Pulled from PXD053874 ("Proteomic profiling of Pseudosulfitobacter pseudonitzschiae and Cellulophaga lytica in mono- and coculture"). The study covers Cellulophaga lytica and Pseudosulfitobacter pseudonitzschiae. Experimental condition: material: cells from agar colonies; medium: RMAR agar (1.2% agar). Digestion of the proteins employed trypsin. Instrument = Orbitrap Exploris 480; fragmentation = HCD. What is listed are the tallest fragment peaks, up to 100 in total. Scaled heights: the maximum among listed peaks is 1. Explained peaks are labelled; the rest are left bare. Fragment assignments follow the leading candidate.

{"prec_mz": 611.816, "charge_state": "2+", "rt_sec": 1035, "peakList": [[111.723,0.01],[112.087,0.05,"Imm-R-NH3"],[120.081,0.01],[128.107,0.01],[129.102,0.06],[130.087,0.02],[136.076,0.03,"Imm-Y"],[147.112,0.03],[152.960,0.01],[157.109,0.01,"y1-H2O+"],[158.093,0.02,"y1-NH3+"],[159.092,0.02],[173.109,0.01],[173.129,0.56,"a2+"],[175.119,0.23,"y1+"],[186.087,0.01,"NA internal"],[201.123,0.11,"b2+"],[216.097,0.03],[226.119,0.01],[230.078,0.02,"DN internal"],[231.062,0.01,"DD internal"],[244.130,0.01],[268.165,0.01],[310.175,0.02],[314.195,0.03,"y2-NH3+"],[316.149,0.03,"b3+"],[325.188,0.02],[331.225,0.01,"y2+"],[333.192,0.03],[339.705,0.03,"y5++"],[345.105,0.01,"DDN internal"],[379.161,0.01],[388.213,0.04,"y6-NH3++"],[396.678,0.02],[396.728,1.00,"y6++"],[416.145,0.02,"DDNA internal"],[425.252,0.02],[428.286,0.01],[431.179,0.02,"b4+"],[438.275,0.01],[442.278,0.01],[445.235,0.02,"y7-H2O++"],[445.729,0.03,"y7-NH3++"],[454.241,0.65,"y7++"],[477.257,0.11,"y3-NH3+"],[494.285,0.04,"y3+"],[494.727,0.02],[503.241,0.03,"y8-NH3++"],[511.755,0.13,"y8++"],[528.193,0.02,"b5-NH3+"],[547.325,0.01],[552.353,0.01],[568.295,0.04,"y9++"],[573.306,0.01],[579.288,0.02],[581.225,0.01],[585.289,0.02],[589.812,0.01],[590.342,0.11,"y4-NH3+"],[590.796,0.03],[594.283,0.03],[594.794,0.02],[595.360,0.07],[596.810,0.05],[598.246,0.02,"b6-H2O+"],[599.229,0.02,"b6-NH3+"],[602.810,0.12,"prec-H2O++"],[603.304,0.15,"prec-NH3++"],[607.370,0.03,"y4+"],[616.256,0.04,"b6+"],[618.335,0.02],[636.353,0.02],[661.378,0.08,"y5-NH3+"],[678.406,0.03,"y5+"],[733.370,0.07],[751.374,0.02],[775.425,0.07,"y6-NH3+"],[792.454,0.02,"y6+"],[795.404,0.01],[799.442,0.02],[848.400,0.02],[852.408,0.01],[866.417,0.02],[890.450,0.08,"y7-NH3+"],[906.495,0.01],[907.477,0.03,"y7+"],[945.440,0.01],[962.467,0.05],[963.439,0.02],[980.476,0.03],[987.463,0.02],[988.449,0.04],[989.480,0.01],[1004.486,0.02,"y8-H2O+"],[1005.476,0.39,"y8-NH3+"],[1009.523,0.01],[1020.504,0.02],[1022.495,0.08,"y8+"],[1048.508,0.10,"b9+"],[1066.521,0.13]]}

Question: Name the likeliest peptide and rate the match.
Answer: SIDDNALYRR - firm

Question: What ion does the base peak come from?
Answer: That's y6++ at m/z 396.728, in other words the last 6 residues (NALYRR), charge 2+.

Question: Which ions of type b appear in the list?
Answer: b2, b3, b4, b6 and b9.

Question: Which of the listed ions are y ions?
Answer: y1, y2, y3, y4, y5, y6, y7, y8 and y9.

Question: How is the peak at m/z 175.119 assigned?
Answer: What appears at m/z 175.119 is y1+, namely the last residue (R), charge 1+.